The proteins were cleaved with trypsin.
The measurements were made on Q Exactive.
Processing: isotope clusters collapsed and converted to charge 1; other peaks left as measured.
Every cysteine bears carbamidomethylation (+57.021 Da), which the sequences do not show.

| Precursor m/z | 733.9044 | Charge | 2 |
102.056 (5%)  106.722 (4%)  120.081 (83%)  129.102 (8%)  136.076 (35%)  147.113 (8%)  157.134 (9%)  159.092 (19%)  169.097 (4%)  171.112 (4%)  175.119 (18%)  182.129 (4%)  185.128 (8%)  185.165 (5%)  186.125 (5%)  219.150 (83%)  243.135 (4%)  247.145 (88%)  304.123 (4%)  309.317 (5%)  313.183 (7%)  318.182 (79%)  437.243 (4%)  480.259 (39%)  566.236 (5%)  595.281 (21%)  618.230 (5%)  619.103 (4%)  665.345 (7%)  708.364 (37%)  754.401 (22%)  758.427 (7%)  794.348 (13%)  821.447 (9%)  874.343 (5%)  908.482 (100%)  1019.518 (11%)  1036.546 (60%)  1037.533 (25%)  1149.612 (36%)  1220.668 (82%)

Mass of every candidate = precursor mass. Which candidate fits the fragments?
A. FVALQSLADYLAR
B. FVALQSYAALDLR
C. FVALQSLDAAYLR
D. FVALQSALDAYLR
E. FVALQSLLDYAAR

The answer is E, FVALQSLLDYAAR. Matched b and y ion counts: 9 for A, 8 for B, 9 for C, 8 for D and 11 for E.

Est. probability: 99%
Fragment ions: imm(F) at 120.08, imm(Y) at 136.08, internal AL-28 at 157.13, internal VA at 171.11, y_1 at 175.12, internal AL at 185.13, a_2 at 219.15, b_2 at 247.15, b_3 at 318.18, y_4 at 480.26, y_5 at 595.28, y_6 at 708.36, y_7 at 821.45, y_8 at 908.48, y_9-17 at 1019.52, y_9 at 1036.55, y_10 at 1149.61, y_11 at 1220.67